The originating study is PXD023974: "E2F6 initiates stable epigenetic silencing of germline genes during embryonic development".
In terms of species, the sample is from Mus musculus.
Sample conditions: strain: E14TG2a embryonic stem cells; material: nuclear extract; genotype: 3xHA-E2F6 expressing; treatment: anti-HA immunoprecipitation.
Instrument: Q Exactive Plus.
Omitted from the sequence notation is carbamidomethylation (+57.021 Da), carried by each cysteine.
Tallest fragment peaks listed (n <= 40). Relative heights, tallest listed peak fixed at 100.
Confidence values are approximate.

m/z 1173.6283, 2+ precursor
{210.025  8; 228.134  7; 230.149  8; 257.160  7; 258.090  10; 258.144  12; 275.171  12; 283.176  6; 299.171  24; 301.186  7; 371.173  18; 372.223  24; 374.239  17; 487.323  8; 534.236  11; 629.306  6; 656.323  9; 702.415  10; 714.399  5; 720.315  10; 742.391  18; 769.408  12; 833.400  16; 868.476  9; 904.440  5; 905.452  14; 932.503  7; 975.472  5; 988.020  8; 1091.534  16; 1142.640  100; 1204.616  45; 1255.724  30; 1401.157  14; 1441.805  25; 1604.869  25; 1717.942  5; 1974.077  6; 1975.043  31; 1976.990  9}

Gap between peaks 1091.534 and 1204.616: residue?
For a gap of 113.082, the match is leucine or isoleucine (L/I), with residue mass 113.084.

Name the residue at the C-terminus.
Lysine [K].

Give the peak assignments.
275.171 -> y2 +QK; 374.239 -> y3 +V; 487.323 -> y4 +I; 702.415 -> y6 +SQ; 932.503 -> y8 +TE; 1142.640 -> y10 +PL; 1255.724 -> y11 +L; 1441.805 -> y12 +W; 1604.869 -> y13 +Y; 1717.942 -> y14 +I; 1975.043 -> y16 +PC; 988.020 -> y16(2+); 230.149 -> b2 +TK; 301.186 -> b3 +A; 372.223 -> b4 +A; 629.306 -> b6 +PC; 742.391 -> b7 +I; 905.452 -> b8 +Y; 1091.534 -> b9 +W; 1204.616 -> b10 +L; 257.160 -> y2-18; 258.144 -> y2-17; 283.176 -> b3-18; 714.399 -> a7; 228.134 -> internal-VQ; 258.090 -> internal-PC; 371.173 -> internal-PCI; 534.236 -> internal-PCIY; 656.323 -> internal-PLTESQ; 720.315 -> internal-PCIYW; 833.400 -> internal-PCIYWL

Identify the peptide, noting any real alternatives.
1. TKAAPCIYWLPLTESQIVQK (99%)

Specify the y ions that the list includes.
y2, y3, y4, y6, y8, y10, y11, y12, y13, y14 and y16.

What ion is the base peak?
m/z 1142.640 is assigned as y10, that is, the last 10 residues (PLTESQIVQK), charge 1+.

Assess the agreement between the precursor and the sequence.
By calculation the m/z is 1173.6299, which means an error of -1.4 ppm.